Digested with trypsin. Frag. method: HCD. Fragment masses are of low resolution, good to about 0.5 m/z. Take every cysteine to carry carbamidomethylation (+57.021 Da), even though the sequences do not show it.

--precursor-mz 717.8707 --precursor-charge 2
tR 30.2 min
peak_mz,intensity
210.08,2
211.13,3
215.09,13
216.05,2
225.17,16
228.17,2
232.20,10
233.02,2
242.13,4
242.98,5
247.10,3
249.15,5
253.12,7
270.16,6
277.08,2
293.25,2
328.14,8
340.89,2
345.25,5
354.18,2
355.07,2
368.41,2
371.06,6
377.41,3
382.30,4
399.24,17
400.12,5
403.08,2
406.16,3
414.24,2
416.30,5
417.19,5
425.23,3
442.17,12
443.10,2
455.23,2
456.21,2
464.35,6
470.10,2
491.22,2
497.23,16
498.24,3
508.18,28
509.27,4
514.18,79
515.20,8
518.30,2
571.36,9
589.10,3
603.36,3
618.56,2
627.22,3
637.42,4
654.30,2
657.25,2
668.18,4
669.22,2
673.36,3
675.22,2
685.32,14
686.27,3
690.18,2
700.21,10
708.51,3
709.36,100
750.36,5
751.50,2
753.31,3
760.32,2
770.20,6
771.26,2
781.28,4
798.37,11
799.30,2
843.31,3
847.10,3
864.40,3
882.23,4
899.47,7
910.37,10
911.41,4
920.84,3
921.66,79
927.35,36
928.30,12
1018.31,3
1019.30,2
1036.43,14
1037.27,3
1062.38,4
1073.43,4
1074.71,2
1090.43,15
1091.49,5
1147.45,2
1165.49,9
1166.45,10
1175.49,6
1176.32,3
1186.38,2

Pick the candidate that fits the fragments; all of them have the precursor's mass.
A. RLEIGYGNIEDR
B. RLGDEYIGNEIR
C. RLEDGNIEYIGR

C, that is, RLEDGNIEYIGR. Match counts for b and y ions: 6 for A, 11 for B and 19 for C.

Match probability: 0.99
Peak annotations: 232.20 -> y2 +GR, 345.25 -> y3 +I, 508.18 -> y4 +Y, 637.42 -> y5 +E, 750.36 -> y6 +I, 864.40 -> y7 +N, 921.66 -> y8 +G, 1036.43 -> y9 +D, 1165.49 -> y10 +E, 270.16 -> b2 +RL, 399.24 -> b3 +E, 514.18 -> b4 +D, 571.36 -> b5 +G, 685.32 -> b6 +N, 798.37 -> b7 +I, 927.35 -> b8 +E, 1090.43 -> b9 +Y, 215.09 -> y2-17, 328.14 -> y3-17, 491.22 -> y4-17, 1147.45 -> y10-18, 253.12 -> b2-17, 497.23 -> b4-17, 668.18 -> b6-17, 781.28 -> b7-17, 910.37 -> b8-17, 1073.43 -> b9-17, 242.13 -> a2, 657.25 -> a6, 400.12 -> b3 13C, 498.24 -> b4-17 13C, 509.27 -> y4 13C, 515.20 -> b4 13C, 669.22 -> b6-17 13C, 686.27 -> b6 13C, 751.50 -> y6 13C, 799.30 -> b7 13C, 911.41 -> b8-17 13C, 928.30 -> b8 13C, 1037.27 -> y9 13C, 1091.49 -> b9 13C